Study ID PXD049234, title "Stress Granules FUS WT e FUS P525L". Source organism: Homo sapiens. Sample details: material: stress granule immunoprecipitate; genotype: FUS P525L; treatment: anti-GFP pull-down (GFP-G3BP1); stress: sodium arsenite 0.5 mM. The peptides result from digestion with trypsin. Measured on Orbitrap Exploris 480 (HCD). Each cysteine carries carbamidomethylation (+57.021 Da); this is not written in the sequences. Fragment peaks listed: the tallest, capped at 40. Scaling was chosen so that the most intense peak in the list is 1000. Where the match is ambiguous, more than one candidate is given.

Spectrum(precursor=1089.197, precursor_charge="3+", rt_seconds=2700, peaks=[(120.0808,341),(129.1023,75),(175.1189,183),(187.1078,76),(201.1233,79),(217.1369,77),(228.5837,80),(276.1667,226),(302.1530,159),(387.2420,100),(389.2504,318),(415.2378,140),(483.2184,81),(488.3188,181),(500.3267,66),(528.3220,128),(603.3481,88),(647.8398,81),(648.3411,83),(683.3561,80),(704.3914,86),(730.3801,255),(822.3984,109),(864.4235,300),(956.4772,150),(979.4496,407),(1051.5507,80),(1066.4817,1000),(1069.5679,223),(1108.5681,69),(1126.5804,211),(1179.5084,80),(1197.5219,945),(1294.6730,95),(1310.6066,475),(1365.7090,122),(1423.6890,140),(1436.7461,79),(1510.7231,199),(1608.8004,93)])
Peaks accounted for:
175.1189	y1
276.1667	y2
389.2504	y3
488.3188	y4
603.3481	y5
704.3914	y6
864.4235	y7
979.4496	y8
1066.4817	y9
1197.5219	y10
1310.6066	y11
1423.6890	y12
1510.7231	y13
302.1530	b3
415.2378	b4
528.3220	b5
730.3801	b7
956.4772	b9
1069.5679	b10
1126.5804	b11
1294.6730	b13
1365.7090	b14
1436.7461	b15
1608.8004	b17
1179.5084	y10-H2O
1051.5507	b10-H2O
1108.5681	b11-H2O
217.1369	a2
387.2420	a4
500.3267	a5
201.1233	LS internal
483.2184	PAAADG internal
120.0808	immonium F
Best candidate: LMGLLSDPELGPAAADGFSLLMSDCTDVLTR
Probability: 99%
Other possibilities: nothing close
Modified residues: only the fixed ones; Theoretical neutral mass: 3264.5716 Da; Intensity explained: 92%; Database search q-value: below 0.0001; Source protein: MMS19 nucleotide excision repair protein homolog (MMS19, Q96T76); Protein's organism: Homo sapiens; Order not fixed by the main ion series: L1-G3, S6-D7, P8-E9, P12-A13, D16-G17